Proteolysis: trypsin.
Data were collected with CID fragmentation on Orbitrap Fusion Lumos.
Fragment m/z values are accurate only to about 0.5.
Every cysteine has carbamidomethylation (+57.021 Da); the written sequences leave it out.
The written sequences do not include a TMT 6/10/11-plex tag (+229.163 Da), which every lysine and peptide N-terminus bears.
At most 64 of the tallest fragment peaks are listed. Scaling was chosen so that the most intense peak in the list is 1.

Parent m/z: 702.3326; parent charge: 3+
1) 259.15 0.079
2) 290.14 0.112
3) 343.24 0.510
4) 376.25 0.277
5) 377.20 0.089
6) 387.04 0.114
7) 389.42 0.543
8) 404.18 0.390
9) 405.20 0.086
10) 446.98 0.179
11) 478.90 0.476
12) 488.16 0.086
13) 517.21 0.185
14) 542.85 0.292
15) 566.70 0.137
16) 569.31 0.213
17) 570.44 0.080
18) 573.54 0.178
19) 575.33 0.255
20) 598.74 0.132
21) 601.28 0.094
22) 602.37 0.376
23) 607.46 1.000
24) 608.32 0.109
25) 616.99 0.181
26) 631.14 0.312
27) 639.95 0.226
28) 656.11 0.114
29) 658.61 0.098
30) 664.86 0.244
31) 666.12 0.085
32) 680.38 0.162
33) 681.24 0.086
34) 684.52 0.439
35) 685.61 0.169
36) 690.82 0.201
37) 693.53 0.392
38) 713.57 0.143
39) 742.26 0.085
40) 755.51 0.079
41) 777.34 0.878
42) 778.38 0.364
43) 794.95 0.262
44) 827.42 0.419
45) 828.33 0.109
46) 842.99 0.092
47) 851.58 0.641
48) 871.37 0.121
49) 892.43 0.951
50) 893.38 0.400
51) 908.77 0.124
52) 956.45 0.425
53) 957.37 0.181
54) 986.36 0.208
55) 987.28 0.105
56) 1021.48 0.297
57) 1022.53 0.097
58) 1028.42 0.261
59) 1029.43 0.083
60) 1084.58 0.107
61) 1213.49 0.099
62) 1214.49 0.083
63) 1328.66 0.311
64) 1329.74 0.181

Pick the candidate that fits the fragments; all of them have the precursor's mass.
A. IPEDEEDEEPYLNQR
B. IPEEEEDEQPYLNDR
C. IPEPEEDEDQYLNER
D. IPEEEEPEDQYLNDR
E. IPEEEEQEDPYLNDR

The answer is E. The counts of b and y ions that match are 4 for A, 14 for B, 5 for C, 11 for D and 19 for E.

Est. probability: 99%
Identified fragments: 259.15 = y4 2+; 290.14 = y2; 343.24 = b1; 389.42 = y6 2+; 404.18 = y3; 405.20 = y3 13C; 446.98 = y7 2+; 478.90 = b6 2+; 517.21 = y4; 542.85 = b7 2+; 569.31 = b3; 570.44 = b3 13C; 575.33 = y9 2+; 607.46 = b8 2+; 639.95 = y10 2+; 664.86 = b9 2+; 680.38 = y5 or b4-H2O; 713.57 = b10 2+; 777.34 = y6; 778.38 = y6 13C; 794.95 = b11 2+; 827.42 = b5; 828.33 = b5 13C; 851.58 = b12 2+; 892.43 = y7; 893.38 = y7 13C; 956.45 = b6; 957.37 = b6 13C; 1021.48 = y8; 1022.53 = y8 13C; 1084.58 = b7; 1213.49 = b8; 1214.49 = b8 13C; 1328.66 = b9; 1329.74 = b9 13C